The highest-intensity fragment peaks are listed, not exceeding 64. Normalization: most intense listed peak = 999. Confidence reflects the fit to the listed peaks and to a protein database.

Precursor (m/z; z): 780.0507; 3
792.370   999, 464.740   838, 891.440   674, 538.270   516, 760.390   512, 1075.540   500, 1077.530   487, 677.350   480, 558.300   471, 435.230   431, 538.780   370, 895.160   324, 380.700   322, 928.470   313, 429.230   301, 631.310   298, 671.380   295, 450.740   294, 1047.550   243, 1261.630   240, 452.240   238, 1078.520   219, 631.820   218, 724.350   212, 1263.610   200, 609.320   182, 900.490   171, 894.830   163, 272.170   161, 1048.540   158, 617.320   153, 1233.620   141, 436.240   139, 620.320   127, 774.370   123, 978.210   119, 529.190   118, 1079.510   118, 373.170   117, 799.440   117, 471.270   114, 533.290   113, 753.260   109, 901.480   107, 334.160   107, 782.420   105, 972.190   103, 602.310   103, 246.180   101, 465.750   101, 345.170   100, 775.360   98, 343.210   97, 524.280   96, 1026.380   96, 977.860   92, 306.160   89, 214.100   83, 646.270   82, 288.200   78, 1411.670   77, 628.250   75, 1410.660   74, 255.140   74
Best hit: TGHRPPNPAFWWVN(+0.98)GSGTEVK (99%)
Mods: deamidation on N14 | Monoisotopic mass: 2337.1291 Da | Precursor error: +0.5 ppm | Share of listed intensity explained: 58% | Cleavages seen: 12 of 20 | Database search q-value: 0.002 | Neutral mass: 2337.130 Da | Residues the ladder does not order: T1-R4, P5-N7, G17-E19, V20-K21
What each peak is: 246.180: y2, 380.700: b7 2+, 429.230: b8 2+, 452.240: b4, 464.740: b9 2+, 533.290: y5, 538.270: b10 2+, 602.310: y6-H2O, 620.320: y6, 631.310: b11 2+, 677.350: y7, 724.350: b12 2+, 760.390: b7, 774.370: precursor-NH3 3+, 775.360: y8-NH3, 792.370: y8, 891.440: y9, 928.470: b9, 1047.550: a10, 1075.540: b10, 1077.530: y10, 1233.620: a11, 1261.630: b11, 1263.610: y11, 1410.660: y12, 1411.670: y12 iso1

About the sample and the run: Sample species: Rattus norvegicus. Protease used: trypsin. Analysis was carried out on Q Exactive HF-X.